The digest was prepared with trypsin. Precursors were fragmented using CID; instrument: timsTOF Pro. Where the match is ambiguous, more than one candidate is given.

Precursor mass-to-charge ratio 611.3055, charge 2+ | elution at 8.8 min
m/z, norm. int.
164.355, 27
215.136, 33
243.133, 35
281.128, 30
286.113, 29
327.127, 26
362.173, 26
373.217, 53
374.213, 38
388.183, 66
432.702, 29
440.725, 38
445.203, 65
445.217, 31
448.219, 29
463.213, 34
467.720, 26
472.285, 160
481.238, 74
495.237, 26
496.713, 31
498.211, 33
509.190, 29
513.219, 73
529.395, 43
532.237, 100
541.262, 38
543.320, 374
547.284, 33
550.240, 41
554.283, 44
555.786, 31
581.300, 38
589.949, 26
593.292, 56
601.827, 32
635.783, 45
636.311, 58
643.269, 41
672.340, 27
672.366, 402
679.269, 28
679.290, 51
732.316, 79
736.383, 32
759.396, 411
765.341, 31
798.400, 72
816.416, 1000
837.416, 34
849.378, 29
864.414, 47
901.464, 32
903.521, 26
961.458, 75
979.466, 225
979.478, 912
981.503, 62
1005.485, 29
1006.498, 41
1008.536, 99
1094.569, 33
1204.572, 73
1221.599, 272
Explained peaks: 373.217 y3, 472.285 y4, 543.320 y5, 672.366 y6, 759.396 y7, 816.416 y8, 979.478 y9, 243.133 b2, 463.213 b4, 550.240 b5, 679.290 b6, 1005.485 b9, 798.400 y8-H2O, 961.458 y9-H2O, 481.238 y9-H2O^2, 388.183 b3-H2O, 445.203 b4-H2O, 532.237 b5-H2O, 732.316 b7-H2O, 215.136 a2, 1221.599 parent
Candidate: ELYGSEAVRTP
ID confidence: 99%
PTMs: none; Monoisotopic mass: 1220.6037 Da; Precursor mass error: -5.9 ppm; Intensity explained: 70%; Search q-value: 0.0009; Precursor neutral mass: 1220.596 Da